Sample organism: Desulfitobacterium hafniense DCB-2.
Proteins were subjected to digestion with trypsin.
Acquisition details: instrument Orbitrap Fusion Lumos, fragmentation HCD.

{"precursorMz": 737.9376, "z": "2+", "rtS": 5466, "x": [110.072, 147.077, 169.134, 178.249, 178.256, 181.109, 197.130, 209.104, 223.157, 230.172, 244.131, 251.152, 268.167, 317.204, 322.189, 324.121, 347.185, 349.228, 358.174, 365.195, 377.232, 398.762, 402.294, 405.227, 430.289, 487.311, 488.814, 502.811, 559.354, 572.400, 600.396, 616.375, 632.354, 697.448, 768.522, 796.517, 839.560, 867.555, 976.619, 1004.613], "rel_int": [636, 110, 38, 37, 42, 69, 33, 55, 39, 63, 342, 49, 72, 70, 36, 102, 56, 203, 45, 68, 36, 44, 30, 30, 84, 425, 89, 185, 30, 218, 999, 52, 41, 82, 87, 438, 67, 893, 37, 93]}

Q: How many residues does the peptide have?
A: The peptide is 12 residues long.

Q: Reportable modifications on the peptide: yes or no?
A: Yes, the following: a TMT 6/10/11-plex tag on the N-terminus.

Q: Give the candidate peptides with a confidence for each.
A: [TMT6plex]-SLGIPVAHLNPQ
Certainty: 99%

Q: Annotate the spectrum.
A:
immonium H 110.072
y1 147.077
internal PV-CO 169.134
internal AH-CO 181.109
internal PV 197.130
internal AH 209.104
internal HL-CO 223.157
cleaved tag 230.172
y2 244.131
internal HL 251.152
internal GIP 268.167
b1 317.204
internal AHL 322.189
y3 358.174
internal HLN 365.195
a2 402.294
internal PVAH 405.227
b2 430.289
b3 487.311
b8(2+) 502.811
b9(2+) 559.354
a4 572.400
b4 600.396
b10(2+) 616.375
internal PVAHLN 632.354
b5 697.448
a6 768.522
b6 796.517
a7 839.560
b7 867.555
a8 976.619
b8 1004.613

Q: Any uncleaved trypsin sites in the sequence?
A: The peptide contains none.

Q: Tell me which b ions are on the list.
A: b1, b2, b3, b4, b5, b6, b7, b8, b9 and b10.

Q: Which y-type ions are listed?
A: y1, y2 and y3.